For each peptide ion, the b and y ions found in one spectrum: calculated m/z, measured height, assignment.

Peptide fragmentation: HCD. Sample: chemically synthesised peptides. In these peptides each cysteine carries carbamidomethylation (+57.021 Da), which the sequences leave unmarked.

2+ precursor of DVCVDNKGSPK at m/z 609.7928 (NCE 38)
[147.113,167] "y1"
[215.103,436] "b2"
[244.166,765] "y2"
[315.682,33] "y6^2"
[331.198,203] "y3"
[373.196,30] "y7^2"
[375.133,748] "b3"
[388.219,344] "y4"
[422.730,67] "y8^2"
[502.745,543] "y9^2"
[516.314,221] "y5"
[552.279,47] "y10^2"
[589.229,21] "b5"
[630.357,447] "y6"
[745.384,999] "y7"
[831.367,8] "b7"
[844.452,634] "y8"
[888.388,31] "b8"
[975.420,60] "b9"
[1004.483,639] "y9"

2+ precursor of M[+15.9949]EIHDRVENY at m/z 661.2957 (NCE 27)
[182.081,575] "y1"
[277.085,567] "b2"
[296.124,365] "y2"
[390.169,806] "b3"
[466.715,263] "y7^2"
[523.257,315] "y8^2"
[680.336,198] "y5"
[795.363,437] "y6"
[798.356,168] "b6"
[932.422,999] "y7"
[1045.506,354] "y8"

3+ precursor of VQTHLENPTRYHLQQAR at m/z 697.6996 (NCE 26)
[228.134,274] "b2"
[329.182,45] "b3"
[466.241,55] "b4"
[579.325,106] "b5"
[635.344,125] "y10^2"
[692.366,999] "y11^2"
[756.887,373] "y12^2"
[813.429,371] "y13^2"
[881.958,320] "y14^2"
[915.480,35] "y7"
[932.482,934] "y15^2"

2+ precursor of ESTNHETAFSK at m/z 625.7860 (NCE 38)
[147.113,760] "y1"
[234.145,999] "y2"
[381.213,285] "y3"
[410.203,182] "y7^2"
[452.250,153] "y4"
[553.298,220] "y5"
[569.231,220] "b5"
[682.341,224] "y6"
[698.274,351] "b6"
[819.400,204] "y7"
[870.359,268] "b8"

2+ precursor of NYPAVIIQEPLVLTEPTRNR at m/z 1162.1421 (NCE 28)
[175.119,328] "y1"
[278.114,91] "b2"
[545.272,367] "b5"
[643.363,794] "y5"
[648.375,463] "y11^2"
[658.356,340] "b6"
[771.440,295] "b7"
[1023.589,999] "y18^2"
[1028.541,533] "b9"
[1105.121,138] "y19^2"
[1295.743,885] "y11"

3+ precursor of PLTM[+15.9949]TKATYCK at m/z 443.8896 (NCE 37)
[147.113,387] "y1"
[211.144,288] "b2"
[307.143,999] "y2"
[312.192,222] "b3"
[385.697,39] "y6^2"
[436.221,30] "y7^2"
[459.227,29] "b4"
[470.207,359] "y3"
[509.738,89] "y8^2"
[560.262,165] "y9^2"
[560.275,165] "b5"
[571.254,387] "y4"
[642.292,636] "y5"
[770.387,262] "y6"
[871.434,280] "y7"
[1018.470,30] "y8"

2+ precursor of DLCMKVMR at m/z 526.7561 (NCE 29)
[175.119,261] "y1"
[229.118,167] "b2"
[306.159,128] "y2"
[389.149,201] "b3"
[405.228,227] "y3"
[412.701,999] "y6^2"
[469.243,488] "y7^2"
[533.323,396] "y4"
[664.363,608] "y5"
[747.353,59] "b6"
[824.394,601] "y6"

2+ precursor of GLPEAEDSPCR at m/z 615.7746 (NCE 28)
[171.113,14] "b2"
[175.119,5] "y1"
[268.166,4] "b3"
[335.150,2] "y2"
[397.208,4] "b4"
[432.202,22] "y3"
[468.245,8] "b5"
[482.195,1] "y8^2"
[519.234,53] "y4"
[530.722,999] "y9^2"
[587.264,3] "y10^2"
[597.288,5] "b6"
[634.261,39] "y5"
[712.315,1] "b7"
[763.304,44] "y6"
[799.347,2] "b8"
[834.341,107] "y7"
[963.384,40] "y8"
[1060.436,62] "y9"

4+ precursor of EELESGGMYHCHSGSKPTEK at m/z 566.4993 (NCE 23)
[147.113,7] "y1"
[259.092,76] "b2"
[372.177,15] "b3"
[417.222,11] "y8^2"
[521.234,20] "y13^3"
[540.242,66] "y14^3"
[559.249,345] "y15^3"
[588.251,999] "b5"
[588.259,999] "y16^3"
[631.274,595] "y17^3"
[634.296,24] "y11^2"
[668.968,401] "y18^3"
[706.295,13] "b19^3"
[711.982,12] "y19^3"
[715.828,16] "y12^2"
[838.369,16] "y15^2"
[881.885,44] "y16^2"

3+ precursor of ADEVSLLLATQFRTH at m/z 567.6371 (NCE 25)
[156.077,58] "y1"
[187.071,328] "b2"
[257.124,22] "y2"
[316.114,326] "b3"
[344.680,5] "y5^2"
[395.204,37] "y6^2"
[413.226,23] "y3"
[415.182,84] "b4"
[430.722,89] "y7^2"
[487.264,152] "y8^2"
[502.214,19] "b5"
[543.806,237] "y9^2"
[560.294,65] "y4"
[600.348,150] "y10^2"
[615.298,12] "b6"
[643.864,999] "y11^2"
[688.353,46] "y5"
[693.399,422] "y12^2"
[728.383,13] "b7"
[757.920,446] "y13^2"
[789.400,84] "y6"
[815.433,150] "y14^2"
[841.467,6] "b8"
[860.437,100] "y7"
[973.521,54] "y8"
[1086.605,18] "y9"
[1286.722,2] "y11"

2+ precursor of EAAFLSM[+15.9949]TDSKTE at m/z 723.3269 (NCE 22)
[148.060,414] "y1"
[201.087,252] "b2"
[249.108,442] "y2"
[272.124,401] "b3"
[377.203,173] "y3"
[419.193,294] "b4"
[464.235,182] "y4"
[532.277,269] "b5"
[579.262,183] "y5"
[587.768,311] "y10^2"
[599.276,113] "b11^2"
[623.287,166] "y11^2"
[649.800,503] "b12^2"
[658.806,109] "y12^2"
[680.310,172] "y6"
[827.345,208] "y7"
[914.377,999] "y8"
[982.419,103] "b9"
[1027.461,665] "y9"
[1174.530,241] "y10"
[1197.546,146] "b11"
[1245.567,116] "y11"

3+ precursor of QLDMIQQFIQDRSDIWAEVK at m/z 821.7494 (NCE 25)
[147.113,119] "y1"
[242.150,247] "b2"
[246.181,92] "y2"
[357.177,79] "b3"
[446.261,69] "y4"
[488.217,51] "b4"
[552.296,74] "y9^2"
[609.809,109] "y10^2"
[673.839,266] "y11^2"
[730.381,72] "y12^2"
[803.915,339] "y13^2"
[860.451,62] "y7"
[867.944,465] "y14^2"
[931.973,999] "y15^2"
[988.515,428] "y16^2"
[1054.036,139] "y17^2"
[1111.549,736] "y18^2"
[1168.091,91] "y19^2"